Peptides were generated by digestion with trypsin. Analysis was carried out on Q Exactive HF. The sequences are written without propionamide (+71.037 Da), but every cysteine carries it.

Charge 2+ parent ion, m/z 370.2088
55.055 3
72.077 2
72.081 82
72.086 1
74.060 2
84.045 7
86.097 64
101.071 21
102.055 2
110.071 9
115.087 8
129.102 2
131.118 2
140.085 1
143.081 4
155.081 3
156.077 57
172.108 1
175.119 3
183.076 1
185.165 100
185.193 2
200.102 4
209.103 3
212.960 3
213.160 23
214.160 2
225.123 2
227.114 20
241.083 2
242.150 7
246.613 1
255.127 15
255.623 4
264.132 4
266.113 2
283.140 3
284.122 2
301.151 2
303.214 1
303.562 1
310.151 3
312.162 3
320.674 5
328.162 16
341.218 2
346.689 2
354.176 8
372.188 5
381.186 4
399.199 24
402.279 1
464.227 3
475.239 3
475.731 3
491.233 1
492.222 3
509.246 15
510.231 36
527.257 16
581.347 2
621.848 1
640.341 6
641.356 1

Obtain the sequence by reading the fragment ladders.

Charge 2+ and m/z 370.2088 put the neutral mass of the precursor at 738.403 Da.

y series (read from the C-terminus; start 19.018, water plus a proton):
y1 156.077: +137.059 = H
y2 227.114: +71.037 = A
y3 328.162: +101.048 = T
y4 399.199: +71.037 = A
y5 527.257: +128.058 = Q
y6 640.341: +113.084 = L/I
From the last y ion up to MH+: 99.07 = V

b ions, from the N-terminus, starting at a proton (1.007):
b2 213.160: +212.153 = a gap that could be L/I + V
b3 341.218: +128.058 = Q

The matched sequence, VLQATAH, has a theoretical mass of 738.402 Da. Caveat: nothing in these steps tells L from I.

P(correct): 99%
Explained peaks: 185.165 -> a2; 72.081 -> imm V; 86.097 -> imm L/I; 156.077 -> y1; 510.231 -> y5-NH3; 399.199 -> y4; 213.160 -> b2; 101.071 -> imm Q; 227.114 -> y2; 527.257 -> y5; 328.162 -> y3; 255.127 -> y5-H2O(2+); 509.246 -> y5-H2O; 110.071 -> imm H; 242.150 -> int LQ; 84.045 -> imm Q-NH3; 640.341 -> y6; 320.674 -> y6(2+); 372.188 -> int QATA; 200.102 -> y4(2+); 381.186 -> y4-H2O; 264.132 -> y5(2+); 310.151 -> y3-H2O; 312.162 -> y6-NH3(2+); 283.140 -> int QAT-H2O; 209.103 -> y2-H2O; 301.151 -> int QAT; 74.060 -> imm T; 341.218 -> b3